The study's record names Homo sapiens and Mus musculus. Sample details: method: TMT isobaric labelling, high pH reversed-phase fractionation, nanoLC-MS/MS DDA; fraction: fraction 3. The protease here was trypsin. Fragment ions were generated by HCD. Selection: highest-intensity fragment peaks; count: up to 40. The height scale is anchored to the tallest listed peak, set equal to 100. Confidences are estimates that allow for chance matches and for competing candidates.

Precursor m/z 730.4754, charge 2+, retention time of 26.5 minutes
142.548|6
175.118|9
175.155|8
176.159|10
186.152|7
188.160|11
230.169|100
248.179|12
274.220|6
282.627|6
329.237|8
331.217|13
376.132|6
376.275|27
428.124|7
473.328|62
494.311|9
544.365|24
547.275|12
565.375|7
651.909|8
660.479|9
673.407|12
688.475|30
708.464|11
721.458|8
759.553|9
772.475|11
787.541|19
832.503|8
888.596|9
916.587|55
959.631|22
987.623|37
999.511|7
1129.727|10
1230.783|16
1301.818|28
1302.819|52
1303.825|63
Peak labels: y(1) at 376.28, y(2) at 473.33, y(3) at 544.37, y(4) at 673.41, y(5) at 772.48, y(6) at 1129.73, y(6)^2+ at 565.38, b(1) at 331.22, b(2) at 688.48, b(3) at 787.54, b(4) at 916.59, b(5) at 987.62, b(5)^2+ at 494.31, a(2) at 660.48, a(3) at 759.55, a(4) at 888.60, a(5) at 959.63, cleaved tag at 230.17
Shortlist: {"[TMT6plex]-TK[TMT6plex]VEAPK[TMT6plex]": "firm"}
Modified residues: a TMT 6/10/11-plex tag on the N-terminus, a TMT 6/10/11-plex tag on K2 and a TMT 6/10/11-plex tag on K7; Theoretical neutral mass: 1458.9378 Da; Error: -1.1 ppm; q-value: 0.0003; Order not fixed by the main ion series: none